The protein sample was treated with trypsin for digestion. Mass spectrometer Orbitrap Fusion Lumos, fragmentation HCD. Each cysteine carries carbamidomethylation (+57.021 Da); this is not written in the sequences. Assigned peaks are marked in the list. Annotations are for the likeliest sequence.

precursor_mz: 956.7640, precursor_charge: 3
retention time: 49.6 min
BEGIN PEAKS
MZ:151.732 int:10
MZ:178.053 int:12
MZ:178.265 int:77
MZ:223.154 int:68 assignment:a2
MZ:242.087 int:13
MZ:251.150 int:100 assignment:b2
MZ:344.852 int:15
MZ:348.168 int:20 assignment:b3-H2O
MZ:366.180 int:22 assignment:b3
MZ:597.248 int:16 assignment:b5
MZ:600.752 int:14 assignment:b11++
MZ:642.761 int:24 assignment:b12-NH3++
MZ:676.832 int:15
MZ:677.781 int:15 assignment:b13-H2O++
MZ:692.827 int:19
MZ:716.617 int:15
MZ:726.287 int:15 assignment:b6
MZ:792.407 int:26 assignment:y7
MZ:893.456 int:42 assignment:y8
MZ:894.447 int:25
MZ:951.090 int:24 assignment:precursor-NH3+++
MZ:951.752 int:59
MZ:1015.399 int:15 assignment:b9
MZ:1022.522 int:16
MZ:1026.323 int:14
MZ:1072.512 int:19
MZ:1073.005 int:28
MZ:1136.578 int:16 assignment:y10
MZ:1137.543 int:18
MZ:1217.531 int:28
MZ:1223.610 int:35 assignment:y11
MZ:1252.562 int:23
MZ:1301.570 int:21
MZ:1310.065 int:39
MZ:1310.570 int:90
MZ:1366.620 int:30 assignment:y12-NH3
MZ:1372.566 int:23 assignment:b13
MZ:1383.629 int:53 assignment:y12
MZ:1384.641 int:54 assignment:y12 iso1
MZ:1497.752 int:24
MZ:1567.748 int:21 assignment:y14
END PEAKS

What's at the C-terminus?
Arginine, i.e. R.

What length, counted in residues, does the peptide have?
Its length is 26 residues.

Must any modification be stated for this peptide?
No modification to report.

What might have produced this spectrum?
HLDACETMGNATAICSDKTGTLTMNR (99%)